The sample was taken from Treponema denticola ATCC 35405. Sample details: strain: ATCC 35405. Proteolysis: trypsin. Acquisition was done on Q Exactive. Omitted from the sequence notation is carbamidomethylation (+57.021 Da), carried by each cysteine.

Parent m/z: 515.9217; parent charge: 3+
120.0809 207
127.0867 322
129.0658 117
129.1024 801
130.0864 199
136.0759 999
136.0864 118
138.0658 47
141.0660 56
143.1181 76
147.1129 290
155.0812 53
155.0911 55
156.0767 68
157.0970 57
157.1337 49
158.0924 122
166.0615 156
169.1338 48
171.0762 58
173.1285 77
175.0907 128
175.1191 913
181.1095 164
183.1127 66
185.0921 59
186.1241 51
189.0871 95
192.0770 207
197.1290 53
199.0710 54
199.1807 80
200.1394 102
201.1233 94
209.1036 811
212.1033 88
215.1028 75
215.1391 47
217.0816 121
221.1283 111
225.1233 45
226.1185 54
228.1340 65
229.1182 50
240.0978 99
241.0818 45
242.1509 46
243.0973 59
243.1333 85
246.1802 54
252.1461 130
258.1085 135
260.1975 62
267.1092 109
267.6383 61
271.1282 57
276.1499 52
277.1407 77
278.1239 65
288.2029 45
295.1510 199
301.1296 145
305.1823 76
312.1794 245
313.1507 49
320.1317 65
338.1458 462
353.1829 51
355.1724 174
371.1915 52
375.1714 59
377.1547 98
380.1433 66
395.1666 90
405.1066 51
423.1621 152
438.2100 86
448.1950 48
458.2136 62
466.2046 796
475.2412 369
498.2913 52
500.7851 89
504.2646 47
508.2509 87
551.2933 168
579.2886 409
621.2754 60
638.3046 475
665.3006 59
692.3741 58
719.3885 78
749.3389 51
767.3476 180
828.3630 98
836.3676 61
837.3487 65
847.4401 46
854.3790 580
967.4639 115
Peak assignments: 175.1191 -> y1, 312.1794 -> y2, 475.2412 -> y3, 638.3046 -> y4, 767.3476 -> y5, 854.3790 -> y6, 967.4639 -> y7, 209.1036 -> b2, 338.1458 -> b3, 466.2046 -> b4, 579.2886 -> b5, 692.3741 -> b6, 158.0924 -> y1-NH3, 295.1510 -> y2-NH3, 458.2136 -> y3-NH3, 621.2754 -> y4-NH3, 749.3389 -> y5-H2O, 375.1714 -> y5-H2O++, 836.3676 -> y6-H2O, 837.3487 -> y6-NH3, 320.1317 -> b3-H2O, 448.1950 -> b4-H2O, 181.1095 -> a2, 438.2100 -> a4, 551.2933 -> a5, 173.1285 -> internal-IS-CO, 183.1127 -> internal-IS-H2O, 189.0871 -> internal-SE-CO, 199.0710 -> internal-SE-H2O, 201.1233 -> internal-IS, 217.0816 -> internal-SE, 240.0978 -> internal-EQ-H2O, 242.1509 -> internal-QI, 258.1085 -> internal-EQ, 267.1092 -> internal-HE, 301.1296 -> internal-YH, 353.1829 -> internal-EQI-H2O, 371.1915 -> internal-EQI, 377.1547 -> internal-HEQ-H2O, 380.1433 -> internal-SEY, 395.1666 -> internal-HEQ, 508.2509 -> internal-HEQI, 136.0759 -> imm(Y)
Possible sequences:
  AHEQIISEYYHR (near certain, 99%)
Modified residues: none
Elemental formula: C69H100N20O21
Mass error: +3.9 ppm
Share of listed intensity explained: 61%
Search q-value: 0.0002
Protein match: Alpha-1,4 glucan phosphorylase (glgP, Q73JK7)
Protein positions: 766-777
Residues whose order the peaks leave open: A1-H2